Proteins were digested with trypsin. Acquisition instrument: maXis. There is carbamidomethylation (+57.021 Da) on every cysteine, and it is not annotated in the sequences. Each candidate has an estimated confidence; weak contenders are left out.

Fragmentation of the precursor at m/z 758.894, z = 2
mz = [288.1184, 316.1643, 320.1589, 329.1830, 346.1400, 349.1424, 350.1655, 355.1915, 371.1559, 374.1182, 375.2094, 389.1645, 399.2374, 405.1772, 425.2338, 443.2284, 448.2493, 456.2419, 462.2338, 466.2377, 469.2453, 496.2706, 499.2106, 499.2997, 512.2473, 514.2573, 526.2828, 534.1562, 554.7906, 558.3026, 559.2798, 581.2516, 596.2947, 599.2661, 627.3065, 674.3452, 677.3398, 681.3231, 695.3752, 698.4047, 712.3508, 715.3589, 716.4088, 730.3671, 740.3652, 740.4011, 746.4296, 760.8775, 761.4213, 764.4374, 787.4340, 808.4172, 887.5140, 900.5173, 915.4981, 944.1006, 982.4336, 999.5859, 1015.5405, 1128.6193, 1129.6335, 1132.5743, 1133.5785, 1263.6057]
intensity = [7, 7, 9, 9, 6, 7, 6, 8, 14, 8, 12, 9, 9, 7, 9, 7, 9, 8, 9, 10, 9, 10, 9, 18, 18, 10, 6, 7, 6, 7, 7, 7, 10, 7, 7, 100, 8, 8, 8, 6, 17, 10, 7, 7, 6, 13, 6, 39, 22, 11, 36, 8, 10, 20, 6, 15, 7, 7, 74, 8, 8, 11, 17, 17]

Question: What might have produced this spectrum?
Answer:
- GTETIDLLPETATR 0.99

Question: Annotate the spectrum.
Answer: {"y4": 448.2493, "y6": 674.3452, "y7": 787.4340, "y8": 900.5173, "y9": 1015.5405, "y10": 1128.6193, "b3": 288.1184, "b4": 389.1645, "b7": 730.3671, "y5-H2O": 559.2798, "b4-H2O": 371.1559, "b6-H2O": 599.2661, "b7-H2O": 712.3508}

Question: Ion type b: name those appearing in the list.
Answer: b3, b4 and b7.